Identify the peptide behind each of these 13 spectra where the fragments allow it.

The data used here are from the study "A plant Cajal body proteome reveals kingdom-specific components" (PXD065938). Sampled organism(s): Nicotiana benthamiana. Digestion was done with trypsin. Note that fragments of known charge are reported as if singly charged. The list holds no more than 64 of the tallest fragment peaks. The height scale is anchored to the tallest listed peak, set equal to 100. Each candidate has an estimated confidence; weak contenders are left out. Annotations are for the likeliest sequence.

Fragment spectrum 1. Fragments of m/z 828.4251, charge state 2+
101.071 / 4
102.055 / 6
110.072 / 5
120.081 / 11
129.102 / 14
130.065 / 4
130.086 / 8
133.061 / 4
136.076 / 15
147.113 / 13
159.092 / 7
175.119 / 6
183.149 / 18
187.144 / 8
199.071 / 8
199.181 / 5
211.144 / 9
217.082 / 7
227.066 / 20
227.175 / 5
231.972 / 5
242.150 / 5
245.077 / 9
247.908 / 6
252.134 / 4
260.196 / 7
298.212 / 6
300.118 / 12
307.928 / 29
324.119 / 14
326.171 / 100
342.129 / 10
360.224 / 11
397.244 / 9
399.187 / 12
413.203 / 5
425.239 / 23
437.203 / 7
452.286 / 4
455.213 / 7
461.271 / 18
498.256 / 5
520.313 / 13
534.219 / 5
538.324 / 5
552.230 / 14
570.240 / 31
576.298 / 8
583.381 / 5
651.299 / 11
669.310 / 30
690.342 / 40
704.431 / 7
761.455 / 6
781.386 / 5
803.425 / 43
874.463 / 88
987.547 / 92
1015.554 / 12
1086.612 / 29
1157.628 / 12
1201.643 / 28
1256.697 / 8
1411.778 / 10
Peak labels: 147.113 is y(1) +K | 360.224 is y(4) +GGV | 461.271 is y(5) +T | 576.298 is y(6) +D | 690.342 is y(7) +N | 803.425 is y(8) +I | 874.463 is y(9) +A | 987.547 is y(10) +I | 1086.612 is y(11) +V | 1201.643 is y(12) +D | 1411.778 is y(14) +PL | 245.077 is b(2) +[+42.0106]-DS | 342.129 is b(3) +P | 455.213 is b(4) +L | 570.240 is b(5) +D | 669.310 is b(6) +V | 129.102 is y(1)-H2O | 130.086 is y(1)-NH3 | 227.066 is b(2)-H2O | 324.119 is b(3)-H2O | 437.203 is b(4)-H2O | 552.230 is b(5)-H2O | 651.299 is b(6)-H2O | 217.082 is a(2) | 183.149 is int PL-CO | 211.144 is int PL | 298.212 is int IAI | 326.171 is int PLD | 413.203 is int SPLD | 425.239 is int PLDV | 538.324 is int PLDVI
Peptide candidates:
- [+42.0106]-DSPLDVIAINDTGGVK (low)
Precursor neutral mass: 1654.836 Da

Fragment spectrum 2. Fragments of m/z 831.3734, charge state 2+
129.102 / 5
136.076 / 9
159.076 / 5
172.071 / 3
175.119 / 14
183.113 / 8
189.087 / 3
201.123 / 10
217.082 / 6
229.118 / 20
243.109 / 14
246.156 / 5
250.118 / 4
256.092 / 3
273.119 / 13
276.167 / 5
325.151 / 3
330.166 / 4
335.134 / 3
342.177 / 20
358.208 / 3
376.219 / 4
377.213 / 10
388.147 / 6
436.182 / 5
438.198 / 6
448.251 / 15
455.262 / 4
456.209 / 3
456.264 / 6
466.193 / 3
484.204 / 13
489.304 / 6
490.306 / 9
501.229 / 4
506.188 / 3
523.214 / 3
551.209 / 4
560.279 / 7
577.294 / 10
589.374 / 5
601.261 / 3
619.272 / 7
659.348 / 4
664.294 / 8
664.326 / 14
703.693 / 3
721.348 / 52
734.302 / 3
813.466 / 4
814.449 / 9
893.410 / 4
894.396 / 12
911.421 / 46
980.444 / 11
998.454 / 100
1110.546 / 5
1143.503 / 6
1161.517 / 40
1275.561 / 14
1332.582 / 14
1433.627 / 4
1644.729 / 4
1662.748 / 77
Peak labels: 175.119 is y(1) +R | 276.167 is y(2) +T | 377.213 is y(3) +T | 448.251 is y(4) +A | 577.294 is y(5) +E | 664.326 is y(6) +S | 721.348 is y(7) +G | 911.421 is y(8) +W[+3.9949] | 998.454 is y(9) +S | 1161.517 is y(10) +Y | 1275.561 is y(11) +N | 1332.582 is y(12) +G | 1433.627 is y(13) +T | 229.118 is b(2) +LD | 330.166 is b(3) +T | 501.229 is b(5) +GN | 664.294 is b(6) +Y | 893.410 is y(8)-H2O | 894.396 is y(8)-NH3 | 980.444 is y(9)-H2O | 1143.503 is y(10)-H2O | 484.204 is b(5)-NH3 | 734.302 is b(7)-NH3 | 201.123 is a(2) | 159.076 is int TG | 172.071 is int GN | 189.087 is int DT-CO | 217.082 is int DT | 273.119 is int TGN | 335.134 is int GNY | 388.147 is int DTGN | 436.182 is int TGNY | 136.076 is Y immonium
Peptide candidates:
- LDTGNYSW[+3.9949]GSEATTR (fairly high)
Bonds covered: 13 of 14; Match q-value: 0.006; Precursor neutral mass: 1660.732 Da

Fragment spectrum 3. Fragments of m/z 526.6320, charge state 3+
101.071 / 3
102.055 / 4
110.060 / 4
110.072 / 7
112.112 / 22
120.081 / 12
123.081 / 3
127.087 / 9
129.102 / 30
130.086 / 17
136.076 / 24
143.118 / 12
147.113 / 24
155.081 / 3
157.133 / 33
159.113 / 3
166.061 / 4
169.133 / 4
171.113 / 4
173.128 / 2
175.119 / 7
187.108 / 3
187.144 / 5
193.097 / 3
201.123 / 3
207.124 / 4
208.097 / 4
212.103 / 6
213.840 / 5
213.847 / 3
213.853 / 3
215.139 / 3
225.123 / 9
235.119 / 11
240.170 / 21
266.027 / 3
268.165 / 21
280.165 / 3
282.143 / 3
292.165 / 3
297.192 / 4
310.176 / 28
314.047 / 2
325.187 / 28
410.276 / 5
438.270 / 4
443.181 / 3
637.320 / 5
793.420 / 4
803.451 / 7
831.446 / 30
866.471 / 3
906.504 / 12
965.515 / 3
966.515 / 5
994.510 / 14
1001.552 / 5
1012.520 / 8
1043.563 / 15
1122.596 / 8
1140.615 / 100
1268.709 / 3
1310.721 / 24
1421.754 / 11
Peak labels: 147.113 is y(1) +K | 310.176 is y(2) +Y | 637.320 is y(5) +PTE | 793.420 is y(6) +R | 906.504 is y(7) +L | 1043.563 is y(8) +H | 1140.615 is y(9) +P | 1310.721 is y(11) +GI | 268.165 is b(2) +[+26.0157]-IQ | 325.187 is b(3) +G | 438.270 is b(4) +I | 1268.709 is b(11) | 129.102 is y(1)-H2O | 130.086 is y(1)-NH3 | 292.165 is y(2)-H2O | 1122.596 is y(9)-H2O | 1421.754 is y(12)-NH3 | 112.112 is a(1) | 240.170 is a(2) | 297.192 is a(3) | 410.276 is a(4) | 143.118 is int GI-CO | 171.113 is int GI | 207.124 is int PH-CO | 235.119 is int PH | 101.071 is Q immonium | 102.055 is E immonium | 110.072 is H immonium | 136.076 is Y immonium
Peptide candidates:
- [+26.0157]-IQGIPHLRPTEYK (fairly high)
Bonds covered: 9 of 12; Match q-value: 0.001; Precursor neutral mass: 1576.874 Da

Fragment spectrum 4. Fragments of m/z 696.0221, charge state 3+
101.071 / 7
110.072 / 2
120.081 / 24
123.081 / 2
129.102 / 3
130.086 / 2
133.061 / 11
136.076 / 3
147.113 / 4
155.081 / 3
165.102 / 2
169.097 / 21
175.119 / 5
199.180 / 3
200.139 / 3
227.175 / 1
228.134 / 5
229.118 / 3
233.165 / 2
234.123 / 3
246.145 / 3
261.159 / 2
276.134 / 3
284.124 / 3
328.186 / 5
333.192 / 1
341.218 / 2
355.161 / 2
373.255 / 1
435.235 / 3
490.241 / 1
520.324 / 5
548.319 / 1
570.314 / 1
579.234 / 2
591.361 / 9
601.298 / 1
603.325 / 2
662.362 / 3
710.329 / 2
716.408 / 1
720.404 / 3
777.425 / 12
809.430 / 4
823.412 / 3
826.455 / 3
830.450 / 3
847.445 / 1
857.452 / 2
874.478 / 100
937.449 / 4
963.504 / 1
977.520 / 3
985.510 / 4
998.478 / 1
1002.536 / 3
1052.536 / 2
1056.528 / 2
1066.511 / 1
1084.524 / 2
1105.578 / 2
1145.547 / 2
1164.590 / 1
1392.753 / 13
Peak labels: 175.119 is y(1) +R | 373.255 is y(3) +VV | 520.324 is y(4) +F | 591.361 is y(5) +A | 720.404 is y(6) +E | 777.425 is y(7) +G | 874.478 is y(8) +P | 1002.536 is y(9) +Q | 710.329 is b(6) | 823.412 is b(7) +L | 937.449 is b(8) +N | 1084.524 is b(9) +F | 857.452 is y(8)-NH3 | 985.510 is y(9)-NH3 | 579.234 is b(5)-H2O | 1066.511 is b(9)-H2O | 1056.528 is a(9) | 155.081 is int PG | 199.180 is int IL-CO | 200.139 is int LN-CO | 227.175 is int IL | 228.134 is int LN | 276.134 is int FQ | 284.124 is int PGE | 341.218 is int ILN | 355.161 is int PGEA | 601.298 is int PGEAFV | 101.071 is Q immonium | 110.072 is H immonium | 120.081 is F immonium
Peptide candidates:
- VC[+57.0215]PSH[+15.9949]ILNFQPGEAFVVR (low)
- VC[+57.0215]P[+15.9949]SHILNFQPGEAFVVR (very low)
Precursor neutral mass: 2085.044 Da

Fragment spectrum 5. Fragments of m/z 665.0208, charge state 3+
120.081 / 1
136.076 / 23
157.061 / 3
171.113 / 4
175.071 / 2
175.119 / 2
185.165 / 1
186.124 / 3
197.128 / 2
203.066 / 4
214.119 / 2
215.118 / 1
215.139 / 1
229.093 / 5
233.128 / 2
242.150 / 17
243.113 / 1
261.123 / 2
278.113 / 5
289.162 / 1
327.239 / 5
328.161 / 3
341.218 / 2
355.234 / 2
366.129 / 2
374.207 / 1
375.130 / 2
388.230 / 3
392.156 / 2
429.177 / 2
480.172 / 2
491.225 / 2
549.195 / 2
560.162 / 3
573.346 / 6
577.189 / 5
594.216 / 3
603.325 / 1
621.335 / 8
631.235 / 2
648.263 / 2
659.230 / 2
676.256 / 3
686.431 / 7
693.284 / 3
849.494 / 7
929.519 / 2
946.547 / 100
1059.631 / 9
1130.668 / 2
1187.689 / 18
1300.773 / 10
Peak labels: 175.119 is y(1) +R | 289.162 is y(2) +N | 388.230 is y(3) +V | 573.346 is y(4) +K[+57.0215] | 686.431 is y(5) +L | 849.494 is y(6) +Y | 946.547 is y(7) +P | 1059.631 is y(8) +L | 1130.668 is y(9) +A | 1187.689 is y(10) +G | 1300.773 is y(11) +I | 203.066 is b(2) +SD | 366.129 is b(3) +Y | 480.172 is b(4) +N | 594.216 is b(5) +N | 693.284 is b(6) +V | 929.519 is y(7)-NH3 | 577.189 is b(5)-NH3 | 676.256 is b(6)-NH3 | 175.071 is a(2) | 171.113 is int IG | 186.124 is int NV-CO | 214.119 is int NV | 229.093 is int NN | 233.128 is int PY-CO | 242.150 is int IGA | 261.123 is int PY | 278.113 is int YN | 328.161 is int NNV | 341.218 is int VIGA | 355.234 is int IGAL | 374.207 is int LPY | 392.156 is int YNN | 491.225 is int YNNV | 136.076 is Y immonium
Peptide candidates:
- SDYNNVIGALPYLK[+57.0215]VNR (fairly high)
Bonds covered: 15 of 16; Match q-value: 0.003; Precursor neutral mass: 1992.041 Da

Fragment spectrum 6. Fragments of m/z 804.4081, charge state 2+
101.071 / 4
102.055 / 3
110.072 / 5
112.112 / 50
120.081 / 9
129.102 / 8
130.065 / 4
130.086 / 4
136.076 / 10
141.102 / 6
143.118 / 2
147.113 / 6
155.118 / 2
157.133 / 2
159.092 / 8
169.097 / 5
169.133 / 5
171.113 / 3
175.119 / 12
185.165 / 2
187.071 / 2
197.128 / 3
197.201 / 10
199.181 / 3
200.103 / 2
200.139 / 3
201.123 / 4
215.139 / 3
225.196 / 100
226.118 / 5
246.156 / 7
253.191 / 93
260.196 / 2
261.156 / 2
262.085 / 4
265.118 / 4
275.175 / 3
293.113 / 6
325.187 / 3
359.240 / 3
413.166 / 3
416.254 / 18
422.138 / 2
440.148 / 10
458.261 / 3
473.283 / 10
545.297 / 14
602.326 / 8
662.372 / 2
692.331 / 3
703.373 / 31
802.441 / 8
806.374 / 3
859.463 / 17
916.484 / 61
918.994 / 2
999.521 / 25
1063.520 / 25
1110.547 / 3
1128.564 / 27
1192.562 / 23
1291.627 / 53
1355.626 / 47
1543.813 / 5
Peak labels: 175.119 is y(1) +R | 246.156 is y(2) +A | 359.240 is y(3) +I | 473.283 is y(4) +N | 602.326 is y(5) +E | 703.373 is y(6) +T | 802.441 is y(7) +V | 859.463 is y(8) +G | 916.484 is y(9) +G | 1063.520 is y(10) +M[+15.9949] | 1192.562 is y(11) +E | 1355.626 is y(12) +Y | 253.191 is b(2) +[+26.0157]-IL | 416.254 is b(3) +Y | 545.297 is b(4) +E | 692.331 is b(5) +M[+15.9949] | 806.374 is b(7) +GG | 999.521 is y(10)-CH4SO | 1128.564 is y(11)-CH4SO | 1291.627 is y(12)-CH4SO | 112.112 is a(1) | 225.196 is a(2) | 201.123 is int VT | 262.085 is int M[+15.9949]GG | 265.118 is int YE-CO | 293.113 is int YE | 422.138 is int YEM[+15.9949]-H2O | 440.148 is int YEM[+15.9949] | 102.055 is E immonium | 136.076 is Y immonium
Peptide candidates:
- [+26.0157]-ILYEM[+15.9949]GGVTENIAR (fairly high)
Bonds covered: 12 of 13; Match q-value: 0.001; Protein: Large ribosomal subunit protein uL16c (rpl16, Q3C1L8); Precursor neutral mass: 1606.802 Da

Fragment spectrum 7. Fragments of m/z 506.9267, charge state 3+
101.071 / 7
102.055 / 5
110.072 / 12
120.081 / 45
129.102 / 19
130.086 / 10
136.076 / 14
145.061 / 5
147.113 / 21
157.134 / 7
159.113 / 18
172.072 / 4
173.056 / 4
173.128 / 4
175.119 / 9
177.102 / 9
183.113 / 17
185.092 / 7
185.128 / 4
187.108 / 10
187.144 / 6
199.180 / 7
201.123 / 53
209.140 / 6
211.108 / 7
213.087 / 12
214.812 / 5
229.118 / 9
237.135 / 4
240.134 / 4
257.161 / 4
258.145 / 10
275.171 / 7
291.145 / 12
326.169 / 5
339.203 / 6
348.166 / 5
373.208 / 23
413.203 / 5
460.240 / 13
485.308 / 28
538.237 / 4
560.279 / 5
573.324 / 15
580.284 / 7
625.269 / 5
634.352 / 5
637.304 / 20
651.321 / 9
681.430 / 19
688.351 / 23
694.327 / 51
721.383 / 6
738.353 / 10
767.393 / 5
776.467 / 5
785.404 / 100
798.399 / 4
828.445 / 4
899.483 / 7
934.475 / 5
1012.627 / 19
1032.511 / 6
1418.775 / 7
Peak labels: 147.113 is y(1) +K | 1032.511 is y(8) | 173.056 is b(2) +DG | 129.102 is y(1)-H2O | 130.086 is y(1)-NH3 | 899.483 is y(7)-H2O | 145.061 is a(2) | 101.071 is Q immonium | 110.072 is H immonium | 136.076 is Y immonium
Peptide candidates:
- DGSIIDQYDVHKK isolated at M+1 (very low)
Precursor neutral mass: 1517.758 Da (M+1 peak)

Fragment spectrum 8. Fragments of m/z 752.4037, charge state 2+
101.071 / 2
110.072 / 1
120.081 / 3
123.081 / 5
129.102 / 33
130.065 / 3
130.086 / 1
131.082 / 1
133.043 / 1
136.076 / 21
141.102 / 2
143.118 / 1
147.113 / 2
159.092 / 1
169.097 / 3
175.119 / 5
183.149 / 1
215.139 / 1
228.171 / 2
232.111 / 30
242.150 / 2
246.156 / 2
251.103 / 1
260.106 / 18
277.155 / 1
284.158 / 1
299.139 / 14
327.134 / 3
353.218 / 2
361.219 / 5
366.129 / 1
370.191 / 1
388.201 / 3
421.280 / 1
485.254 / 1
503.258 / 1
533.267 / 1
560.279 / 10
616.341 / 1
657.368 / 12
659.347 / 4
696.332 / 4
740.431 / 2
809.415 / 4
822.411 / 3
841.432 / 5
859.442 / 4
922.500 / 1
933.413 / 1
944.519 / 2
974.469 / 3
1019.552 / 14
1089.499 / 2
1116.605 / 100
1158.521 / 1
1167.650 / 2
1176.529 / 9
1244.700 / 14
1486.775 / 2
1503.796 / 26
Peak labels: 175.119 is y(1) +R | 361.219 is y(3) +VS | 533.267 is y(5) +GD | 696.332 is y(6) +Y | 809.415 is y(7) +I | 922.500 is y(8) +I | 1019.552 is y(9) +P | 1116.605 is y(10) +P | 1244.700 is y(11) +K | 260.106 is b(2) +C[+57.0215]V | 388.201 is b(3) +K | 485.254 is b(4) +P | 370.191 is b(3)-H2O | 133.043 is a(1) | 232.111 is a(2) | 1503.796 is prec | 228.171 is int VK | 277.155 is int IY | 421.280 is int PPII | 136.076 is Y immonium
Peptide candidates:
- C[+57.0215]VKPPIIYGDVSR (high)
Bonds covered: 9 of 12; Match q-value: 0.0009; Precursor neutral mass: 1502.793 Da

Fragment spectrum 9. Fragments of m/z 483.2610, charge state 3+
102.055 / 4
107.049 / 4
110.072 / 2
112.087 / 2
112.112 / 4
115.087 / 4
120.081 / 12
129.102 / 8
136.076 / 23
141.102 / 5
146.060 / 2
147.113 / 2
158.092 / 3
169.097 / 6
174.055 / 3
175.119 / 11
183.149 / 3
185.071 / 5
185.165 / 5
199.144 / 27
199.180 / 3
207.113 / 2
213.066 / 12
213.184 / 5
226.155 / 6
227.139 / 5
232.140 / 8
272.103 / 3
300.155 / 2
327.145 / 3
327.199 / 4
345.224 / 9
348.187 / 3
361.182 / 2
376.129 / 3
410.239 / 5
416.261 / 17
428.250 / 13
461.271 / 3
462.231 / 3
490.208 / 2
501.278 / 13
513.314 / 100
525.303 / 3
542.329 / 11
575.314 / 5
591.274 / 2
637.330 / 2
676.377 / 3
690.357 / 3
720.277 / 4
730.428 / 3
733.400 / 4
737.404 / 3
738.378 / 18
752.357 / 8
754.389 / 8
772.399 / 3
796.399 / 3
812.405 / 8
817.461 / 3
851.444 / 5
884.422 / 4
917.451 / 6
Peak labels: 175.119 is y(1) +R | 232.140 is y(2) +G | 345.224 is y(3) +L | 416.261 is y(4) +A | 513.314 is y(5) +P | 676.377 is y(6) +Y | 733.400 is y(7) +G | 226.155 is b(2) +KP | 327.199 is b(3) +T | 428.250 is b(4) +T | 525.303 is b(5) +P | 772.399 is b(7) +W[+3.9949]G | 637.330 is b(12)++ | 158.092 is y(1)-NH3 | 410.239 is b(4)-H2O | 754.389 is b(7)-H2O | 917.451 is b(8)-H2O | 141.102 is int PA-CO | 169.097 is int PA | 300.155 is int PTT | 112.087 is R-NH3 immonium | 136.076 is Y immonium
Peptide candidates:
- KPTTPW[+3.9949]GYPALGR (fairly high)
Bonds covered: 11 of 12; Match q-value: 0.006; Protein: Large ribosomal subunit protein uL2cz/uL2cy (rpl2-A, Q3C1N6); Precursor neutral mass: 1446.761 Da

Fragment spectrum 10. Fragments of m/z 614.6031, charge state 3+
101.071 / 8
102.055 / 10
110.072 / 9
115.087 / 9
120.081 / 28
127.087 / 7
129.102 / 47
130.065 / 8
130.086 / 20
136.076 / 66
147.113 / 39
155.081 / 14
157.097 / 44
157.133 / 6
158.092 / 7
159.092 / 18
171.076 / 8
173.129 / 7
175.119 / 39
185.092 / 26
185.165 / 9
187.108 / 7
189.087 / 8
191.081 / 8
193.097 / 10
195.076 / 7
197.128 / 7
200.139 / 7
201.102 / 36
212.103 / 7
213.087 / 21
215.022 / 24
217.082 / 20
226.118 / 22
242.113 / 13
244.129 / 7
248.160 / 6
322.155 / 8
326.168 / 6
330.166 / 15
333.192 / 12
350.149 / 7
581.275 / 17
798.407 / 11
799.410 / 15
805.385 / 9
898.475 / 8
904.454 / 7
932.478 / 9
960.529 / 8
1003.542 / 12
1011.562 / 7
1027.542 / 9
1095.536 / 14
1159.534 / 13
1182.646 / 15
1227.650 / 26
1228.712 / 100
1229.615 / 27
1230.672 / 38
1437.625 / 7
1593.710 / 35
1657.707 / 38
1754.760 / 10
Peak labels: 147.113 is y(1) +K | 333.192 is y(2) +W | 581.275 is y(4) +TM[+15.9949] | 1159.534 is y(8) | 1437.625 is y(10) +YD | 1657.707 is y(12) +GY | 1754.760 is y(13) +P | 185.092 is b(2) +SP | 242.113 is b(3) +G | 129.102 is y(1)-H2O | 130.086 is y(1)-NH3 | 1095.536 is y(8)-CH4SO | 1593.710 is y(12)-CH4SO | 157.097 is a(2) | 136.076 is Y immonium | 159.092 is W immonium
Peptide candidates:
- SPGYYDGRYW[+15.9949]TM[+15.9949]WK (medium)
Precursor neutral mass: 1840.787 Da

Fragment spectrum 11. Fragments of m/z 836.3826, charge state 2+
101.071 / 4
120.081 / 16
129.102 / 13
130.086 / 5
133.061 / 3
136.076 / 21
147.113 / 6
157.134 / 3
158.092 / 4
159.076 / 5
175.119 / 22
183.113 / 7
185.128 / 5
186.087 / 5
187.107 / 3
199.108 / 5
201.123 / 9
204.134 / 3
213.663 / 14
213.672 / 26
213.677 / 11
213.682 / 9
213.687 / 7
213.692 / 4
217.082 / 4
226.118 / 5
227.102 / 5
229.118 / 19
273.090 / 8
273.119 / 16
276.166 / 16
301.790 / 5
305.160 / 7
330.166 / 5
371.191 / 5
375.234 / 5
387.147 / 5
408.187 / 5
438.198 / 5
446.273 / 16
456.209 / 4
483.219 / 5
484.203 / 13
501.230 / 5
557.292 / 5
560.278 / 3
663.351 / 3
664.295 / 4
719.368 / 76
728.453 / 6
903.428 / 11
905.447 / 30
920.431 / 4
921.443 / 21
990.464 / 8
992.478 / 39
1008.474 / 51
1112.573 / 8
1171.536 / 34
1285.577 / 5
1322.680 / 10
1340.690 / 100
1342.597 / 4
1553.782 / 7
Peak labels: 175.119 is y(1) +R | 276.166 is y(2) +T | 375.234 is y(3) +V | 446.273 is y(4) +A | 719.368 is y(7) +GSE | 921.443 is y(8) +W[+15.9949] | 1008.474 is y(9) +S | 1171.536 is y(10) +Y | 1285.577 is y(11) +N | 1342.597 is y(12) +G | 229.118 is b(2) +LD | 330.166 is b(3) +T | 501.230 is b(5) +GN | 664.295 is b(6) +Y | 158.092 is y(1)-NH3 | 903.428 is y(8)-H2O | 990.464 is y(9)-H2O | 483.219 is b(5)-H2O | 484.203 is b(5)-NH3 | 201.123 is a(2) | 159.076 is int TG | 217.082 is int DT | 273.119 is int TGN | 136.076 is Y immonium
Peptide candidates:
- LDTGNYSW[+15.9949]GSEAVTR (medium)
Precursor neutral mass: 1670.751 Da

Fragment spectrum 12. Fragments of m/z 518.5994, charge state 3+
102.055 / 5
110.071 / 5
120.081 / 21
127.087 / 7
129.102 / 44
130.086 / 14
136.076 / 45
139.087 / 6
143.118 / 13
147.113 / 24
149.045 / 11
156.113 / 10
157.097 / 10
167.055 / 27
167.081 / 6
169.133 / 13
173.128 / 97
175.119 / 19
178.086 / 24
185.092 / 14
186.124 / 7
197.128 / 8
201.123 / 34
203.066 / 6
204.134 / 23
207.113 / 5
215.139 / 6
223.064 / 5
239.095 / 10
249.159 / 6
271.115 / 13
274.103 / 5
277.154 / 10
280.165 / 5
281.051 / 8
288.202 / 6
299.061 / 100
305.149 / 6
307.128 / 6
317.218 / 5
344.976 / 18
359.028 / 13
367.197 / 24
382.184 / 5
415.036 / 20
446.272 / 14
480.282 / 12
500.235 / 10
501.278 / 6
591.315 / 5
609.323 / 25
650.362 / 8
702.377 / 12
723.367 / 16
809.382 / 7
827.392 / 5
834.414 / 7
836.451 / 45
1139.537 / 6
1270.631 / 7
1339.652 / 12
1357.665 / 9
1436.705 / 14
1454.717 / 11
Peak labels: 147.113 is y(1) +K | 204.134 is y(2) +G | 367.197 is y(3) +Y | 480.282 is y(4) +I | 609.323 is y(5) +E | 827.392 is y(6) +W[+31.9898] | 1270.631 is y(10) | 1357.665 is y(11) +S | 1454.717 is y(12) +P | 197.128 is b(2) +VP | 129.102 is y(1)-H2O | 130.086 is y(1)-NH3 | 186.124 is y(2)-H2O | 591.315 is y(5)-H2O | 809.382 is y(6)-H2O | 1139.537 is y(9)-H2O | 1339.652 is y(11)-H2O | 1436.705 is y(12)-H2O | 169.133 is a(2) | 500.235 is int PSLSD | 102.055 is E immonium | 136.076 is Y immonium
Peptide candidates:
- VPSLSDKW[+31.9898]EIYGK (fairly high)
Bonds covered: 9 of 12; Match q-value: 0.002; Precursor neutral mass: 1552.776 Da

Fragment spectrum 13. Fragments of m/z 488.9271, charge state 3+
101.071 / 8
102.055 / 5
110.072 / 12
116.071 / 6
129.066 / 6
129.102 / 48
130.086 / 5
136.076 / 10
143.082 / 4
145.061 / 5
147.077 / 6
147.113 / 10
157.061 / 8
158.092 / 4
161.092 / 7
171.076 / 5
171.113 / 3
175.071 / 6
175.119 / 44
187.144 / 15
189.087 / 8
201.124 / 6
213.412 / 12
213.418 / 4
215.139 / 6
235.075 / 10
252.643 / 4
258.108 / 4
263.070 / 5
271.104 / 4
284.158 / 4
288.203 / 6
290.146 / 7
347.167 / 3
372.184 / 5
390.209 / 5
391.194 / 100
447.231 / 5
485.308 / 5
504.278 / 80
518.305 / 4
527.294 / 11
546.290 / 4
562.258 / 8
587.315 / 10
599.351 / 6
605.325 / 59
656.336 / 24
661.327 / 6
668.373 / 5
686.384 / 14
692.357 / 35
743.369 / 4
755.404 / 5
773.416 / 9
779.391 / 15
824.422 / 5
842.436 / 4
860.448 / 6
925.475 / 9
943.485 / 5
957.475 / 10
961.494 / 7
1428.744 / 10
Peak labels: 175.119 is y(1) +R | 290.146 is y(2) +N[+0.9840] | 391.194 is y(3) +T | 504.278 is y(4) +L | 252.643 is y(4)++ | 605.325 is y(5) +T | 692.357 is y(6) +S | 779.391 is y(7) +S | 129.102 is b(2)++ +KK | 485.308 is b(4) +LD | 599.351 is b(6) +GG | 686.384 is b(7) +S | 773.416 is b(8) +S | 860.448 is b(9) +S | 961.494 is b(10) +T | 158.092 is y(1)-NH3 | 587.315 is y(5)-H2O | 668.373 is b(7)-H2O | 755.404 is b(8)-H2O | 842.436 is b(9)-H2O | 943.485 is b(10)-H2O | 145.061 is int GS | 147.077 is int SS-CO | 157.061 is int SS-H2O | 161.092 is int ST-CO | 171.076 is int ST-H2O | 175.071 is int SS | 187.144 is int TL-CO | 189.087 is int ST | 215.139 is int TL
Peptide candidates:
- KKLDGGSSSTLTN[+0.9840]R (high)
Bonds covered: 10 of 13; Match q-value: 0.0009; Protein: Peptide-N4-(N-acetyl-beta- glucosaminyl)asparagine amidase A-like (LOC104220039, A0A1U7W3D8); Precursor neutral mass: 1463.759 Da